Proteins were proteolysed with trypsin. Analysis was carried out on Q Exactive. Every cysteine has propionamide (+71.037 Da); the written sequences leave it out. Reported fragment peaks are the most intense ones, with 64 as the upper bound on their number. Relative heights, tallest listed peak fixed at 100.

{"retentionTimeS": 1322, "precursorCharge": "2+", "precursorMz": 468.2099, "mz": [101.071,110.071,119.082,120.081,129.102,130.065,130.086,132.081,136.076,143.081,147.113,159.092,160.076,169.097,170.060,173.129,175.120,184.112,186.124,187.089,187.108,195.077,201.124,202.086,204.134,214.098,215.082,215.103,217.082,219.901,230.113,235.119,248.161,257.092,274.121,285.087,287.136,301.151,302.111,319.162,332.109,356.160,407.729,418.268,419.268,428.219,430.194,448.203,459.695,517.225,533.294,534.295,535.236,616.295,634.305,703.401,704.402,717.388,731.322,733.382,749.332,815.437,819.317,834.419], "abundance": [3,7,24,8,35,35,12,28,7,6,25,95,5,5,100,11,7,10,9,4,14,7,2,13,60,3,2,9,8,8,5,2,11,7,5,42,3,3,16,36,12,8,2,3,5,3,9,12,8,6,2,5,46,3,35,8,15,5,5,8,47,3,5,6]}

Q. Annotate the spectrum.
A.
147.113 → y1 +K
204.134 → y2 +G
319.162 → y3 +D
448.203 → y4 +E
535.236 → y5 +S
634.305 → y6 +V
749.332 → y7 +D
302.111 → b2 +WD
129.102 → y1-H2O
130.086 → y1-NH3
186.124 → y2-H2O
187.108 → y2-NH3
301.151 → y3-H2O
430.194 → y4-H2O
517.225 → y5-H2O
616.295 → y6-H2O
731.322 → y7-H2O
274.121 → a2
459.695 → parent-NH3 2+
215.103 → internal-DV
217.082 → internal-SE
332.109 → internal-SED
159.092 → imm(W)

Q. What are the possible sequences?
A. WDVSEDGK - almost certain
Probable second peptide in the scan: TQGIDGLTK (2+, m/z 466.76): b2 230.113, y2 248.161, b3 287.136, y4 418.268, y5 533.294, y7 703.401